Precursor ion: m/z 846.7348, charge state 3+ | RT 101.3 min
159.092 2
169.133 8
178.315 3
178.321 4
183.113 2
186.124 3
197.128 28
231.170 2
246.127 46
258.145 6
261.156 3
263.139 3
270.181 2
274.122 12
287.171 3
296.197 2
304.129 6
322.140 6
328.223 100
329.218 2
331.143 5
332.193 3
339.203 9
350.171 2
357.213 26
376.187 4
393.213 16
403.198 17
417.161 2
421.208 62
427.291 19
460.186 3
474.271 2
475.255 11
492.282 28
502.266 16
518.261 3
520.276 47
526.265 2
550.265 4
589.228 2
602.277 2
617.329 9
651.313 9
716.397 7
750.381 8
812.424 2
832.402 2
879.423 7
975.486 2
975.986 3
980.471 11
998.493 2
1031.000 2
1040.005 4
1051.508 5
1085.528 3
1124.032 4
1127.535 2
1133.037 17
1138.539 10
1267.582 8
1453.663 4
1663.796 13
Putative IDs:
#1 C[+57.0215]IGEETGKPLWESATEVTSMANK (confidence 99%)
Elemental formula: C107H172N28O39S2
Monoisotopic mass: 2537.1778 Da
Precursor mass error: +1.9 ppm
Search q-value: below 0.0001
Residues the ladder does not order: C1-I2, T6-K8, P9-L10, S19-M20, N22-K23
Assignments:
- imm W, 159.092
- a2, 246.127
- y2, 261.156
- b2, 274.122
- int TGK, 287.171
- b3, 331.143
- y3, 332.193
- int GEET, 417.161
- b4, 460.186
- int PLWE, 526.265
- y5, 550.265
- b5, 589.228
- y6, 651.313
- y7, 750.381
- y15^2+, 832.402
- y8, 879.423
- y18^2+, 975.486
- y18^2+ isotope, 975.986
- y9, 980.471
- y19-H2O^2+, 1031.000
- y19^2+, 1040.005
- y10, 1051.508
- b10, 1085.528
- y21-H2O^2+, 1124.032
- y21^2+, 1133.037
- y11, 1138.539
- y12, 1267.582
- y13, 1453.663
- y15, 1663.796

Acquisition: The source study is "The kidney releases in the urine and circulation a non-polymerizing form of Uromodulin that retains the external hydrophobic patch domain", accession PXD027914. Recorded for this sample: organism: Homo sapiens; method: Orbitrap Fusion Lumos, trypsin digest, EThcD. The enzyme used for digestion was trypsin. Fragmented by HCD.